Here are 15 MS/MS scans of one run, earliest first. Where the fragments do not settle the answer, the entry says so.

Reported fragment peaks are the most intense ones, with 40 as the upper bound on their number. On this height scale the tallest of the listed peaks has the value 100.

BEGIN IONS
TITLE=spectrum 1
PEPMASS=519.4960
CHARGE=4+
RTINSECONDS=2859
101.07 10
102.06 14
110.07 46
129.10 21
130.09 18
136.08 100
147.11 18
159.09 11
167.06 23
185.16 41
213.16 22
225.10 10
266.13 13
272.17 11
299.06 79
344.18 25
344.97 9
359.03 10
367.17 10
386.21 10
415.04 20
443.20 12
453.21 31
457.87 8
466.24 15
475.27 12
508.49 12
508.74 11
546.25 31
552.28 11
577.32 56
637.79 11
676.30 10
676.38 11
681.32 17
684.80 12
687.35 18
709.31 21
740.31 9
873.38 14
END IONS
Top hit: HQTVLQNTEGKNPDAWAK and a calcium ion in place of two protons (+37.947 Da), position not fixed by the fragments - 0.40
Explained peaks:
- 101.07: immonium Q
- 110.07: immonium H
- 129.10: y1-H2O
- 130.09: y1-NH3
- 147.11: y1
- 159.09: immonium W
- 266.13: b2
- 344.18: y6++
- 367.17: b3
- 466.24: b4
- 475.27: y4
- 637.79: b11++
- 684.80: y12++
- 687.35: y6
- 740.31: y13-NH3++

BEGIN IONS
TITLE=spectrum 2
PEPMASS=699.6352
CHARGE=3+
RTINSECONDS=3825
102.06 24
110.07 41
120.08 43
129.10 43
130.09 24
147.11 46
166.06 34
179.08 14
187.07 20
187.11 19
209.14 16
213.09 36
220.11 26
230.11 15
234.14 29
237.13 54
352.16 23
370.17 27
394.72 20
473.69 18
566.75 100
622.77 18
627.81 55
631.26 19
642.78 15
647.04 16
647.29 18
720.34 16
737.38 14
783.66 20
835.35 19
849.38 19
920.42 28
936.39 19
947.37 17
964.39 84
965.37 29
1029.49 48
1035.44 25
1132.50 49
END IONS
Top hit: QREGC[Carbamidomethyl]FGEPDAEDEELSK as its M+1 isotope - 0.99
Formula: C85H130N24O36S
Theoretical neutral mass: 2094.8800 Da
Bond coverage: 9 of 17
Protein's organism: Macaca mulatta
Stretches of unproven order: Q1-C5, F6-G7, D13-L16
Explained peaks:
- 102.06: immonium E
- 120.08: immonium F
- 129.10: y1-H2O
- 130.09: y1-NH3
- 147.11: y1
- 187.07: internal EG
- 213.09: internal PD
- 234.14: y2
- 352.16: y6-NH3++
- 473.69: b8-H2O++
- 566.75: y10++
- 622.77: y11-NH3++
- 631.26: b5
- 720.34: y6
- 835.35: b7
- 849.38: y7
- 920.42: y8
- 936.39: a8
- 947.37: b8-NH3
- 964.39: b8
- 1035.44: y9
- 1132.50: y10

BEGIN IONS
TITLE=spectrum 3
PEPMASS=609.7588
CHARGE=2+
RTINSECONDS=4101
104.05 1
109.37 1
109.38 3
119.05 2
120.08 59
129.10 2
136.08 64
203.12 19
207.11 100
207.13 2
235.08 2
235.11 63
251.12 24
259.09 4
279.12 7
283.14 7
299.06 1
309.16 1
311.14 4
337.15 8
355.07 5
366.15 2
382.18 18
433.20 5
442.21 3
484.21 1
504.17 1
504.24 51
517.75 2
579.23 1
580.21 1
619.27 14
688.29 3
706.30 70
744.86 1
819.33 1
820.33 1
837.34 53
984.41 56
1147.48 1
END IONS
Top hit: AYFMSDAREE - 0.99
Formula: C52H75N13O19S
Theoretical neutral mass: 1217.5023 Da
Bond coverage: 7 of 9
Termini: one end was not made by the enzyme
Stretches of unproven order: R8-E10
Explained peaks:
- 104.05: immonium M
- 120.08: immonium F
- 136.08: immonium Y
- 207.11: a2
- 235.11: b2
- 251.12: internal FM-CO
- 259.09: y2-H2O
- 279.12: internal FM
- 283.14: internal YF-CO
- 311.14: internal YF
- 366.15: internal FMS
- 382.18: b3
- 433.20: y3
- 504.24: y4
- 619.27: y5
- 688.29: y6-H2O
- 706.30: y6
- 819.33: y7-H2O
- 837.34: y7
- 984.41: y8
- 1147.48: y9

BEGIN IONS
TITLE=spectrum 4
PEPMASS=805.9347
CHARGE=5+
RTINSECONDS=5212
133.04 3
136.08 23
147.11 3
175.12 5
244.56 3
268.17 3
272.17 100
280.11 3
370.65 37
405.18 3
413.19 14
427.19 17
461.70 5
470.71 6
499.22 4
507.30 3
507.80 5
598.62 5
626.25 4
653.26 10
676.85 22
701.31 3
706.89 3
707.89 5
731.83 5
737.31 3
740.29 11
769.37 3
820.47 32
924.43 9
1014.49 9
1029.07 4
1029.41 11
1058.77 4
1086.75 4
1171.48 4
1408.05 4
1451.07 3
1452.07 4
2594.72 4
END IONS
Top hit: RGHC[Carbamidomethyl]DNLSGLC[Carbamidomethyl]FC[Carbamidomethyl]QDHTEGAHC[Carbamidomethyl]QLC[Carbamidomethyl]SPGYYGDPR as its M+1 isotope - 0.85
Formula: C164H242N54O56S5
Theoretical neutral mass: 4023.6352 Da
Bond coverage: 10 of 33
Stretches of unproven order: R1-D5, L10-H16, T17-L24, C25-S26, P27-D32
Explained peaks:
- 133.04: immonium C(cam)
- 136.08: immonium Y
- 175.12: y1
- 272.17: y2
- 370.65: b6++
- 405.18: y7-H2O++
- 427.19: b7++
- 461.70: b8-H2O++
- 470.71: b8++
- 499.22: b9++
- 626.25: b5
- 653.26: b16+++
- 740.29: b6
- 924.43: y8
- 1029.07: y26+++
- 1029.41: y26+++ iso1
- 1171.48: y10

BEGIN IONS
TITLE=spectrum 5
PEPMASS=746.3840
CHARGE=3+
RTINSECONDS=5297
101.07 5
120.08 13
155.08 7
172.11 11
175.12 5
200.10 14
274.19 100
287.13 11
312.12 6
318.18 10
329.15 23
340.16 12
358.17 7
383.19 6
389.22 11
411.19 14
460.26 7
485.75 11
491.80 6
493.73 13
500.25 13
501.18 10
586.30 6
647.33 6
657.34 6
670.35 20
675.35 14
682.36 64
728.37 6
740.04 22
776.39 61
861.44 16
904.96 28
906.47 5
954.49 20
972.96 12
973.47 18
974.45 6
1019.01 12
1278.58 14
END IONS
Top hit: QAEVSGIPDHLTSC[Carbamidomethyl]VRPDVR as its M+1 isotope - 0.90
Formula: C93H154N30O32S
Theoretical neutral mass: 2235.1066 Da
Bond coverage: 9 of 19
Protein's organism: Macaca mulatta
Stretches of unproven order: Q1-A2, G6-I7, P8-D9, H10-P17
Explained peaks:
- 101.07: a1
- 172.11: a2
- 175.12: y1
- 200.10: b2
- 274.19: y2
- 312.12: b3-NH3
- 329.15: b3
- 383.19: internal GIPD
- 389.22: y3
- 411.19: b4-NH3
- 485.75: y8-H2O++
- 670.35: y11++
- 740.04: parent-H2O+++
- 776.39: y13++
- 861.44: y15++
- 904.96: y16++
- 954.49: y17++
- 972.96: b18-H2O++
- 973.47: b18-NH3++
- 1019.01: y18++

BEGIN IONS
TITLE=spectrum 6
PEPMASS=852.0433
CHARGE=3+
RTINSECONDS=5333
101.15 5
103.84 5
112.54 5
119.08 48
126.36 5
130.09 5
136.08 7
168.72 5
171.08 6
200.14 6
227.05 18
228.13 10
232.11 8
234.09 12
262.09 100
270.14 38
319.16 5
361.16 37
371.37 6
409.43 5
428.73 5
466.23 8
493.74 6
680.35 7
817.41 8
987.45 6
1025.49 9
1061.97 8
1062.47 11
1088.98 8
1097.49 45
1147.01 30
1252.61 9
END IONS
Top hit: TC[Carbamidomethyl]VADESAENC[Carbamidomethyl]DK[Carbamidomethyl]SLHTLFGDK - 0.30
Explained peaks:
- 130.09: y1-NH3
- 234.09: a2
- 262.09: b2
- 319.16: y3
- 361.16: b3
- 466.23: y4
- 817.41: y7
- 1061.97: y18++
- 1062.47: y18++ iso1
- 1088.98: y19-NH3++
- 1097.49: y19++

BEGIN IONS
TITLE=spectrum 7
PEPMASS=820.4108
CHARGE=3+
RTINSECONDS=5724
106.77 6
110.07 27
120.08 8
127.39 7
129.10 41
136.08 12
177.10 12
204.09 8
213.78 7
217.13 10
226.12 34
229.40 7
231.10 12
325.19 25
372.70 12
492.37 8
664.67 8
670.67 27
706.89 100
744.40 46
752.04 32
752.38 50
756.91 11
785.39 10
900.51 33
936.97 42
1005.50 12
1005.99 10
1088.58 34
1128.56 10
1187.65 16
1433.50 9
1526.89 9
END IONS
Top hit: GFPFHSSEIQRDELAPAGTGVSR as its M+1 isotope - 0.60
Explained peaks:
- 110.07: immonium H
- 120.08: immonium F
- 177.10: a2
- 226.12: internal PAG
- 372.70: y8++
- 744.40: y8
- 752.04: y21+++
- 752.38: y21+++ iso1
- 936.97: y18++
- 1005.50: y19++

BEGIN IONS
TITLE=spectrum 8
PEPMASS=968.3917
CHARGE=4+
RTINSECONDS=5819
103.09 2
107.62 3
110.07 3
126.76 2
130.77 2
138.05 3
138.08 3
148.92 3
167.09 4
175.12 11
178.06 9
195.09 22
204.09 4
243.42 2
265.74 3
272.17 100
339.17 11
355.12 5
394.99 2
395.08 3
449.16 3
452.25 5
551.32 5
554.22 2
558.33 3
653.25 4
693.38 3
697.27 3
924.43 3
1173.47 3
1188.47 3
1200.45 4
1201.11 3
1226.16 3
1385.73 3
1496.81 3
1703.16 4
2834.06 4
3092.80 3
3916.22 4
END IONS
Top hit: GHC[Carbamidomethyl]DNLSGLC[Carbamidomethyl]FC[Carbamidomethyl]QDHTEGAHC[Carbamidomethyl]QLC[Carbamidomethyl]SPGYYGDPR as its M+2 isotope - 0.60
Explained peaks:
- 110.07: immonium H
- 167.09: a2
- 175.12: y1
- 178.06: b3++
- 195.09: b2
- 272.17: y2
- 355.12: b3
- 653.25: internal PGYYGD
- 697.27: b6
- 924.43: y8

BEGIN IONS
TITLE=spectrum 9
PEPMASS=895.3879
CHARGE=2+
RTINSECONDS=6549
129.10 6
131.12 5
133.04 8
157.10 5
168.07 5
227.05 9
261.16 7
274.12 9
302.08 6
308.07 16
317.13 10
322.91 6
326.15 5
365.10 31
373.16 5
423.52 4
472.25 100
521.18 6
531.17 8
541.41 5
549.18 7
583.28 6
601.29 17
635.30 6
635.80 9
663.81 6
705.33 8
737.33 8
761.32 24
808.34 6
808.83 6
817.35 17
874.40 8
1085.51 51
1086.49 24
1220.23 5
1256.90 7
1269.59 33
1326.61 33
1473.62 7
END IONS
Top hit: [Carbamyl]-LC[Carbamidomethyl]M[Oxidation]GPSPNLC[Carbamidomethyl]EPNNK - 0.80
Explained peaks:
- 129.10: a1
- 133.04: immonium C(cam)
- 157.10: b1
- 261.16: y2
- 274.12: internal LC[Carbamidomethyl]
- 308.07: internal C[Carbamidomethyl]M[Oxidation]
- 317.13: b2
- 326.15: internal PNN
- 365.10: internal C[Carbamidomethyl]M[Oxidation]G
- 472.25: y4
- 521.18: b4
- 583.28: y5-H2O
- 601.29: y5
- 635.30: y11++
- 635.80: y11++ iso1
- 663.81: y12++
- 705.33: y13-CH4SO++
- 737.33: y13++
- 761.32: y6
- 808.34: y14-H2O++
- 808.83: y14-NH3++
- 817.35: y14++
- 874.40: y7
- 1085.51: y9
- 1269.59: y11
- 1326.61: y12
- 1473.62: y13

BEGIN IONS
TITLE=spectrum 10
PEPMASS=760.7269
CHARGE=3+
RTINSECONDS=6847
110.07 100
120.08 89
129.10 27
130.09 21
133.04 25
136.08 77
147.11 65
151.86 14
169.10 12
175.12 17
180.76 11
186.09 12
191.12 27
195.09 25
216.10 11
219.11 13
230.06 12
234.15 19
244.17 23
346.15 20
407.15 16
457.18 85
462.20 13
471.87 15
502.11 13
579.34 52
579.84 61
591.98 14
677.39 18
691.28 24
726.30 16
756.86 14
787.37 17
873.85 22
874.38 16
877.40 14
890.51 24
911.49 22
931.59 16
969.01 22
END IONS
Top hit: HGFDPQSPLC[Carbamidomethyl]AHIILSGTVTK as its M+2 isotope - 0.75
Explained peaks:
- 110.07: immonium H
- 120.08: immonium F
- 129.10: y1-H2O
- 130.09: y1-NH3
- 133.04: immonium C(cam)
- 147.11: y1
- 195.09: b2
- 216.10: internal QS
- 457.18: b4
- 911.49: y17++
- 931.59: y9
- 969.01: y18++

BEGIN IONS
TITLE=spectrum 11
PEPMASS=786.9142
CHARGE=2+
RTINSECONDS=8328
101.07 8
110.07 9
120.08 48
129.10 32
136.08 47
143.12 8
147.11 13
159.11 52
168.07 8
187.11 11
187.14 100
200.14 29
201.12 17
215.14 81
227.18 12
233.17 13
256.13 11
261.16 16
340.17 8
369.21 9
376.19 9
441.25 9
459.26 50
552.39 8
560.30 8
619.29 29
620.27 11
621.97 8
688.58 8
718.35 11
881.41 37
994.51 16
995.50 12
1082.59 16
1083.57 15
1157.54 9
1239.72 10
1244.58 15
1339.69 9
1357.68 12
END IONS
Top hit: TILSYLYVC[Carbamidomethyl]PTNK as its M+1 isotope - 0.99
Formula: C72H114N16O21S
Theoretical neutral mass: 1570.8065 Da
Bond coverage: 9 of 12
Stretches of unproven order: T1-I2, S4-Y5, P10-T11
Explained peaks:
- 129.10: y1-H2O
- 136.08: immonium Y
- 147.11: y1
- 187.14: a2
- 201.12: internal LS
- 215.14: b2
- 227.18: internal IL
- 261.16: y2
- 441.25: y4-H2O
- 459.26: y4
- 619.29: y5
- 718.35: y6
- 881.41: y7
- 994.51: y8
- 1244.58: y10
- 1339.69: y11-H2O
- 1357.68: y11

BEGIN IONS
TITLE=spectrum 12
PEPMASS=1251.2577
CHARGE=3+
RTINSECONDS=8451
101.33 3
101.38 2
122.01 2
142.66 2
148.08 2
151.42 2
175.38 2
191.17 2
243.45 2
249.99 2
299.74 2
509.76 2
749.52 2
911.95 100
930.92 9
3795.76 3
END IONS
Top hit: DLSADTEYQISVSAMKGMTSSEPISIMEKTQPM[Oxidation]K as its M+2 isotope - 0.20; alternatively DLSADTEYQISVSAMKGMTSSEPISIM[Oxidation]EKTQPMK as its M+2 isotope - 0.15; alternatively DLSADTEYQISVSAM[Oxidation]KGMTSSEPISIMEKTQPMK as its M+2 isotope - 0.10; alternatively DLSADTEYQISVSAMKGM[Oxidation]TSSEPISIMEKTQPMK as its M+2 isotope - 0.10
The doubt is over which residue is modified.
Explained peaks (first sequence):
- 911.95: y16++

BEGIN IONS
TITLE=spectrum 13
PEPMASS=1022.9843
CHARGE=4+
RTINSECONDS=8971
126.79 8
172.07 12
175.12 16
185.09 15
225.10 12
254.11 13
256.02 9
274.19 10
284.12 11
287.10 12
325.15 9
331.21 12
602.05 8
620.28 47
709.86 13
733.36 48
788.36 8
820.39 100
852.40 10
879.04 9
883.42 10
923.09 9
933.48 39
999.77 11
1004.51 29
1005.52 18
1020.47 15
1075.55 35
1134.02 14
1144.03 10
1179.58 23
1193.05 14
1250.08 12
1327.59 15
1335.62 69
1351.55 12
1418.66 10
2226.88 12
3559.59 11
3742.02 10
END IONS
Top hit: KPGSETPLPEPDLAHC[Carbamidomethyl]FYSGTVNGDPSSAAALSLC[Carbamidomethyl]EGVR as its M+2 isotope - 0.70; alternatively KPGSETPLPEPDLAHC[Carbamidomethyl]FYSGTVN[Deamidated]GDPSSAAALSLC[Carbamidomethyl]EGVR as its M+1 isotope - 0.20
Either deamidation, or the instrument picked a heavier isotope.
Protein's organism: Macaca mulatta
Explained peaks (first sequence):
- 172.07: internal NG
- 175.12: y1
- 185.09: internal PS
- 274.19: y2
- 287.10: internal NGD
- 331.21: y3
- 620.28: y5
- 733.36: y6
- 820.39: y7
- 852.40: y17++
- 923.09: b26+++
- 933.48: y8
- 1004.51: y9
- 1020.47: b18++
- 1075.55: y10
- 1134.02: b21-H2O++
- 1335.62: b25++
- 1418.66: b27-H2O++

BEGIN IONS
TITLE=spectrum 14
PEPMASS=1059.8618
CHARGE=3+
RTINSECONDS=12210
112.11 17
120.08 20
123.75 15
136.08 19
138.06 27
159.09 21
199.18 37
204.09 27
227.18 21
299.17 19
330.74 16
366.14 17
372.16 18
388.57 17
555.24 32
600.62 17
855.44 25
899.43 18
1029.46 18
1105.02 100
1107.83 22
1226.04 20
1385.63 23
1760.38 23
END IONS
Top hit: LIADAWNAIPDNLDAVVDLQGSGHSYFFK as its M+1 isotope - 0.60
Explained peaks:
- 120.08: immonium F
- 136.08: immonium Y
- 159.09: immonium W
- 199.18: a2
- 227.18: b2
- 372.16: internal AWN
- 555.24: internal PDNLD
- 855.44: b8
- 1029.46: y9
- 1105.02: y20++
- 1385.63: y12

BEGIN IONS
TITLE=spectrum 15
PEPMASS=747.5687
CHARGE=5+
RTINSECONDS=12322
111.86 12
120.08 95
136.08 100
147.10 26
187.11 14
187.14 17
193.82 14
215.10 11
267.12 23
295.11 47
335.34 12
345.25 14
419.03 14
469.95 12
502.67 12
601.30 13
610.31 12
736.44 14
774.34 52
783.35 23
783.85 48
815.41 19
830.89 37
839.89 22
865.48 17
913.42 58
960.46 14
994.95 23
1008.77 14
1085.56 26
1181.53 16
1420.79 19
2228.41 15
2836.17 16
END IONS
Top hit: VNDAQEHRQDDLGSLFYLTLDVLETDC[Carbamidomethyl]HVLSK as its M+3 isotope - 0.60
Explained peaks:
- 120.08: immonium F
- 136.08: immonium Y
- 187.11: internal DV-CO
- 215.10: internal DV
- 601.30: y10++
- 774.34: b14-H2O++
- 783.35: b14++
- 783.85: b14++ iso1
- 815.41: y14++
- 830.89: b15-H2O++
- 839.89: b15++
- 913.42: b16++
- 994.95: b17++

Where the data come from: The specimen is from Macaca mulatta. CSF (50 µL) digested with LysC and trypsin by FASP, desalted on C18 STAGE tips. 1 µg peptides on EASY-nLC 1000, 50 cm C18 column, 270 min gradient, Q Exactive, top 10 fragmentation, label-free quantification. Recorded for this sample: material: cerebrospinal fluid. Enzyme used for proteolysis: trypsin. Acquisition: HCD on Q Exactive.